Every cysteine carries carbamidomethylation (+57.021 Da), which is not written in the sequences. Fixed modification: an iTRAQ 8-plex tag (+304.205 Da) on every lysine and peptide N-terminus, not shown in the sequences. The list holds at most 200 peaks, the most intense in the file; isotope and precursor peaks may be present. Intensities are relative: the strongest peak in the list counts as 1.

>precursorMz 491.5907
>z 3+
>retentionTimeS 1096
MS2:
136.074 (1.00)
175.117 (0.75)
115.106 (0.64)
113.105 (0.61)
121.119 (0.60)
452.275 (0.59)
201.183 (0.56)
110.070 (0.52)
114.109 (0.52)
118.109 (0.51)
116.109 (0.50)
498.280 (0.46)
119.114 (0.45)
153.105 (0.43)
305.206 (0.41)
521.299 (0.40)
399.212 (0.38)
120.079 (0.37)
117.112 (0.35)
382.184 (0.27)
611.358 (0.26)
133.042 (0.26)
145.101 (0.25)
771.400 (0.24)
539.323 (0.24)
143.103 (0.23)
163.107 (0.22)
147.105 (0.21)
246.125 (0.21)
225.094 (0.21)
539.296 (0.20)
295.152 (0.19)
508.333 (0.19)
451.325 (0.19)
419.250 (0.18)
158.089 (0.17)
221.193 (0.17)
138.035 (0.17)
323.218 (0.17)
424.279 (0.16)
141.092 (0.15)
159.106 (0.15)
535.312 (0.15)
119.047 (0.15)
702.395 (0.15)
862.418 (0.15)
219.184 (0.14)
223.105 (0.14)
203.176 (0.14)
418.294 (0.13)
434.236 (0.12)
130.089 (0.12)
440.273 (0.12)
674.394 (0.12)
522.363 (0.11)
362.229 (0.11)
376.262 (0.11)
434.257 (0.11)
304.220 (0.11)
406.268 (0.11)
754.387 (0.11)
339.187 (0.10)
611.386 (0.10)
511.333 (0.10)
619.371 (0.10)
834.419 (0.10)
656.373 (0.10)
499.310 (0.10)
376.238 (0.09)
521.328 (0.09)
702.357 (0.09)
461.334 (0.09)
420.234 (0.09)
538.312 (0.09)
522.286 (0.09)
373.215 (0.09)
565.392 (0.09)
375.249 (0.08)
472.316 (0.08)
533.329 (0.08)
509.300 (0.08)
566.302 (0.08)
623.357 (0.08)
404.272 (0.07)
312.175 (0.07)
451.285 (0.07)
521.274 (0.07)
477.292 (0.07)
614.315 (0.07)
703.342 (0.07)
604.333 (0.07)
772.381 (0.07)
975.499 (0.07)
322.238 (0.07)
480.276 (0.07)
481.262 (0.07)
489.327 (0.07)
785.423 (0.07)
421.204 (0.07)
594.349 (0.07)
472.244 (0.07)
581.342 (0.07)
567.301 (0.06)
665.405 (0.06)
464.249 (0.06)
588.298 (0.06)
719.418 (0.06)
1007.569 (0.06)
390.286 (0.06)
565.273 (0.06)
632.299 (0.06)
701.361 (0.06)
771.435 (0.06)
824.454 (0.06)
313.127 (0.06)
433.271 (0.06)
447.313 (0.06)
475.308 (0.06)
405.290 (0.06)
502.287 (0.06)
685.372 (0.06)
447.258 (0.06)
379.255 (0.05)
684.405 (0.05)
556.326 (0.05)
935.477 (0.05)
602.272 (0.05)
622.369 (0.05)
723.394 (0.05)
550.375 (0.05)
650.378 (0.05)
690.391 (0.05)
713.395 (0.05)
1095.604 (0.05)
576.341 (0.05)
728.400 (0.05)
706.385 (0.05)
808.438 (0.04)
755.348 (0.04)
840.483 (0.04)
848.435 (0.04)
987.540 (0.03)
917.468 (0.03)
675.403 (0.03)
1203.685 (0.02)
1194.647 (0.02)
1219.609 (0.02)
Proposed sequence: FSYCLVSHR
Probability: 0.99
Modifications: only the fixed ones
Calculated mass: 1471.7549 Da
Precursor mass error: -3.1 ppm
Explained intensity: 47%
Bond coverage: 8 of 8
Neutral mass: 1471.750 Da
Residues whose order the peaks leave open: none
Labelled peaks: imm H 110.070; reporter 113.105; reporter 114.109; reporter 115.106; reporter 116.109; reporter 117.112; reporter 118.109; reporter 119.114; reporter 121.119; imm C(cam) 133.042; imm Y 136.074; y1-NH3 158.089; y1 175.117; y2-NH3 295.152; y2 312.175; y3-NH3 382.184; y3 399.212; a1 424.279; b1 452.275; y4-H2O 480.276; y4-NH3 481.262; y4 498.280; b2-H2O 521.299; b2 539.323; y5-NH3 594.349; y5 611.358; a3 674.394; a3 iso1 675.403; y6 771.400; a4 834.419; b4 862.418; b5 975.499

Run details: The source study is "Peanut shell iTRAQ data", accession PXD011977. Sampled organism(s): Arachis hypogaea. Experimental condition: run type: fraction series; material: shell; extract: high-pH reversed-phase peptide fraction; itraq channels: mixed treatment conditions. Protease for the digest: trypsin. Source instrument: TripleTOF 5600.